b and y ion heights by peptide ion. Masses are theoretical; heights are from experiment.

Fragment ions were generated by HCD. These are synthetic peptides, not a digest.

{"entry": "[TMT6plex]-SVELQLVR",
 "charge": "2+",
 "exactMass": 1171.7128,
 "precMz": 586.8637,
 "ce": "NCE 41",
 "ions": {"175.119": [100, "y_1"],"274.187": [10, "y_2"],"317.202": [24, "b_1"],"387.271": [4, "y_3"],"416.271": [15, "b_2"],"515.330": [2, "y_4"],"545.313": [56, "b_3"],"628.414": [17, "y_5"],"658.397": [35, "b_4"],"757.457": [8, "y_6"],"786.456": [48, "b_5"],"856.525": [6, "y_7"],"899.540": [14, "b_6"]}}

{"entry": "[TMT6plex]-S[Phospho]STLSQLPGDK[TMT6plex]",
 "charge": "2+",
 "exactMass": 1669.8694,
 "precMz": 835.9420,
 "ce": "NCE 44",
 "ions": {"376.276": [100, "y_1"],"397.169": [13, "b_1"],"487.279": [32, "y_7(2+)"],"548.324": [11, "y_3"],"645.377": [90, "y_4"],"758.461": [10, "y_5"],"973.552": [4, "y_7"]}}

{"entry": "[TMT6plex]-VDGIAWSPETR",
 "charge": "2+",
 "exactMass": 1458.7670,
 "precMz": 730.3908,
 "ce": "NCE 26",
 "ions": {"175.119": [21, "y_1"],"276.167": [100, "y_2"],"329.239": [29, "b_1"],"444.266": [82, "b_2"],"501.287": [9, "b_3"],"502.262": [12, "y_4"],"589.294": [12, "y_5"],"614.371": [26, "b_4"],"685.408": [31, "b_5"],"775.373": [12, "y_6"],"846.410": [20, "y_7"],"871.488": [24, "b_6"],"958.520": [36, "b_7"],"959.495": [18, "y_8"],"1016.516": [59, "y_9"],"1131.543": [27, "y_10"],"1184.615": [41, "b_9"],"1285.663": [7, "b_10"]}}